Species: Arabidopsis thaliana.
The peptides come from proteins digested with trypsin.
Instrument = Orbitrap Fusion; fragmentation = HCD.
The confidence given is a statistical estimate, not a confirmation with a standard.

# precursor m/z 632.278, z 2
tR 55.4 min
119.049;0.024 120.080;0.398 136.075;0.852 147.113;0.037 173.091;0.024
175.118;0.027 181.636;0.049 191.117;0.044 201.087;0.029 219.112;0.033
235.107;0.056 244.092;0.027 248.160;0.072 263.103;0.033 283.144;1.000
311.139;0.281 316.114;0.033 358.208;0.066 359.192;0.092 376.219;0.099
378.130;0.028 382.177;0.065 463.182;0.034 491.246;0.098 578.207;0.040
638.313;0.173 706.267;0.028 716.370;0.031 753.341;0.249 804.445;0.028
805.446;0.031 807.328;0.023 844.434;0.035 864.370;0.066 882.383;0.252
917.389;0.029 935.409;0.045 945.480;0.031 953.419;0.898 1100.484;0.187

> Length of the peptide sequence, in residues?
Peptide length = 10 residues.

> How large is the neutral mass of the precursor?
The m/z less the proton mass (1.00728), all multiplied by 2, is 1262.541 Da.

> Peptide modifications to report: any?
None.

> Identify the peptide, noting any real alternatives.
YFAEDFDQTK (confident)

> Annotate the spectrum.
147.113 (y1) | 248.160 (y2) | 376.219 (y3) | 491.246 (y4) | 638.313 (y5) | 753.341 (y6) | 882.383 (y7) | 953.419 (y8) | 1100.484 (y9) | 311.139 (b2) | 382.177 (b3) | 358.208 (y3-H2O) | 359.192 (y3-NH3) | 864.370 (y7-H2O) | 935.409 (y8-H2O) | 283.144 (a2) | 173.091 (int(AE-CO)) | 191.117 (int(FA-CO)) | 201.087 (int(AE)) | 219.112 (int(FA)) | 235.107 (int(DF-CO)) | 244.092 (int(DQ)) | 263.103 (int(DF)) | 316.114 (int(AED)) | 378.130 (int(DFD)) | 463.182 (int(FAED)) | 120.080 (immonium F) | 136.075 (immonium Y)

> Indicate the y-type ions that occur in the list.
y1, y2, y3, y4, y5, y6, y7, y8 and y9.

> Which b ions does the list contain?
b2 and b3.